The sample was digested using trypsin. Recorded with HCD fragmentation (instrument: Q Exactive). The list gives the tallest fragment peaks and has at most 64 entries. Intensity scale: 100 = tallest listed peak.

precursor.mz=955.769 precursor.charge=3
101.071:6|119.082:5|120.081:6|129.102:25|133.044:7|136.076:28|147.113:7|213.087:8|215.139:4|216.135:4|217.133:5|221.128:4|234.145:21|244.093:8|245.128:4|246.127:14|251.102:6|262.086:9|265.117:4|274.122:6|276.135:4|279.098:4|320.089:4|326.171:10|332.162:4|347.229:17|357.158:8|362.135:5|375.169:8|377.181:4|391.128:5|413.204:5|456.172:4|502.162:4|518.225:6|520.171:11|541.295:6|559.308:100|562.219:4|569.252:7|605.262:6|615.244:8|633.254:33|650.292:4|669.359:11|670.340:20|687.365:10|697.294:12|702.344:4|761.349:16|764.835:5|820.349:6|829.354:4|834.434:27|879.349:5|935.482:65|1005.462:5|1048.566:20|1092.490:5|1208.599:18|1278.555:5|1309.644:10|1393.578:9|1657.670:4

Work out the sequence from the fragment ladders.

With m/z 955.769 and charge 3+, the precursor has a neutral mass of 2864.285 Da.

The y series is read from the C-terminus and starts from water plus a proton (19.018):
y1 147.113: +128.095 = K
y2 234.145: +87.032 = S
y3 347.229: +113.084 = L/I
y5 559.308: +212.079 = a gap, perhaps D + P
y6 687.365: +128.057 = Q
y7 834.434: +147.069 = F
y8 935.482: +101.048 = T
y9 1048.566: +113.084 = L/I
y10 1208.599: +160.033 = C(+57.02)
y11 1309.644: +101.045 = T
From the end of the y ladder to the whole peptide (MH+): 1555.65 = a gap that this step does not resolve

Reading the b ions from the N-terminus, with a proton (1.007) as the start:
b? 244.093: +243.086 = a gap, perhaps D + Q, or E + N, or G + W
b? 391.128: +147.035 = M(+15.99)
b? 520.171: +129.043 = E
b? 633.254: +113.083 = L/I
b? 761.349: +128.095 = K
b? 1005.462: +244.113 = a gap, perhaps F + P, or L/I + M
b? 1092.490: +87.028 = S
b? 1278.555: +186.065 = a gap, perhaps W, or A + D, or E + G
b? 1393.578: +115.023 = D

Given the precursor mass, the b ion at 1393.578 and the y ion at 1309.644 break bonds that are 163.08 apart: Y

Putting the steps together: [gap 243.086]M[Oxidation]ELK[gap 244.113]S[gap 186.065]DYTC[Carbamidomethyl]LTFQ[gap 212.079]LSK. This is not a full sequence. Mass does not tell L from I, so L stands for either.

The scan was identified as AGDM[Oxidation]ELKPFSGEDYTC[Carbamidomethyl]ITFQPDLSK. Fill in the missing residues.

AGD accounts for the 243.086 gap (calc. 243.086).
PF accounts for the 244.113 gap (calc. 244.121).
GE accounts for the 186.065 gap (calc. 186.064).
PD accounts for the 212.079 gap (calc. 212.080).
The whole peptide comes to 2864.288 Da, against 2864.285 measured.

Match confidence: 99%
Explained peaks: 101.071 = a2, 120.081 = Imm-F, 129.102 = y1-H2O, 133.044 = Imm-C(cam), 136.076 = Imm-Y, 147.113 = y1, 213.087 = internal PD, 215.139 = internal IT, 216.135 = y2-H2O, 217.133 = internal PF-CO, 234.145 = y2, 244.093 = b3, 245.128 = internal PF, 246.127 = internal C[Carbamidomethyl]I-CO, 251.102 = internal DY-CO, 262.086 = internal TC[Carbamidomethyl], 265.117 = internal YT, 274.122 = internal C[Carbamidomethyl]I, 276.135 = internal FQ, 279.098 = internal DY, 320.089 = internal GDM[Oxidation], 326.171 = internal PDL, 332.162 = internal PFS, 347.229 = y3, 357.158 = internal TC[Carbamidomethyl]I-H2O, 375.169 = internal TC[Carbamidomethyl]I, 377.181 = internal TFQ, 391.128 = b4, 413.204 = internal PDLS, 456.172 = b5-CH4SO, 502.162 = b5-H2O, 518.225 = internal PFSGE, 520.171 = b5, 541.295 = y5-H2O, 559.308 = y5, 569.252 = b6-CH4SO, 605.262 = a6, 615.244 = b6-H2O, 633.254 = b6, 669.359 = y6-H2O, 670.340 = y6-NH3, 687.365 = y6, 697.294 = b13^2, 761.349 = b7, 820.349 = b15-H2O^2, 829.354 = b15^2, 834.434 = y7, 935.482 = y8, 1005.462 = b9, 1048.566 = y9, 1092.490 = b10, 1208.599 = y10, 1278.555 = b12, 1309.644 = y11, 1393.578 = b13